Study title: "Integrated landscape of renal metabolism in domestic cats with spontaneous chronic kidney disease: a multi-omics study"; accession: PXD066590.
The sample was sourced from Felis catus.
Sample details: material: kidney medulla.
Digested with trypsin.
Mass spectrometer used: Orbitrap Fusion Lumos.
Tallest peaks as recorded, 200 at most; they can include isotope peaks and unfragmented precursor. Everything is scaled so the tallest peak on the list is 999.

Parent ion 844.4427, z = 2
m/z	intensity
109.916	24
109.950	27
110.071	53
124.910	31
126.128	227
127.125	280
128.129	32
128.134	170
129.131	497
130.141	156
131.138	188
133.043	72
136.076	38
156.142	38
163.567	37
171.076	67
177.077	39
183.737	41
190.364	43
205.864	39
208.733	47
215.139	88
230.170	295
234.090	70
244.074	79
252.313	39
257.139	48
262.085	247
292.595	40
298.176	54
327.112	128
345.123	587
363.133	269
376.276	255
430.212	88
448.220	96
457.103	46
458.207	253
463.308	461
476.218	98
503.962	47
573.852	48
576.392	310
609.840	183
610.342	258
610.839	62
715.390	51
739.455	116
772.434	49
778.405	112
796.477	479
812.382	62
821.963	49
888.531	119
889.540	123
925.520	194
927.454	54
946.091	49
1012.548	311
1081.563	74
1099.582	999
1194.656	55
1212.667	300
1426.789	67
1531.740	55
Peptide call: C(+57.02)TTLISSEGYISK(+229.16) (very high)
Mods: carbamidomethylation on C1 and a TMT 6/10/11-plex tag on K13
Molecular formula: C70[13C]4H123N16[15N]O25S
Monoisotopic mass: 1686.8701 Da
Error: +0.4 ppm
Matched intensity: 77%
Cleavages seen: 11 of 12
Protein match: Polymeric immunoglobulin receptor (PIGR, A0ABI7W8F2)
Taxon: Felis catus
Neutral mass: 1686.871 Da
Labelled peaks:
| m/z | ion |
|---|---|
| 376.276 | y1 |
| 463.308 | y2 |
| 576.392 | y3 |
| 739.455 | y4 |
| 796.477 | y5 |
| 925.520 | y6 |
| 1012.548 | y7 |
| 1099.582 | y8 |
| 1212.667 | y9 |
| 1426.789 | y11 |
| 262.085 | b2 |
| 363.133 | b3 |
| 476.218 | b4 |
| 1081.563 | y8-H2O |
| 1194.656 | y9-H2O |
| 244.074 | b2-H2O |
| 345.123 | b3-H2O |
| 458.207 | b4-H2O |
| 133.043 | a1 |
| 234.090 | a2 |
| 448.220 | a4 |
| 215.139 | internal TL |
| 136.076 | immonium Y |
| 230.170 | whole tag |
| 126.128 | reporter |
| 127.125 | reporter |
| 128.129 | reporter |
| 128.134 | reporter |
| 129.131 | reporter |
| 130.141 | reporter |
| 131.138 | reporter |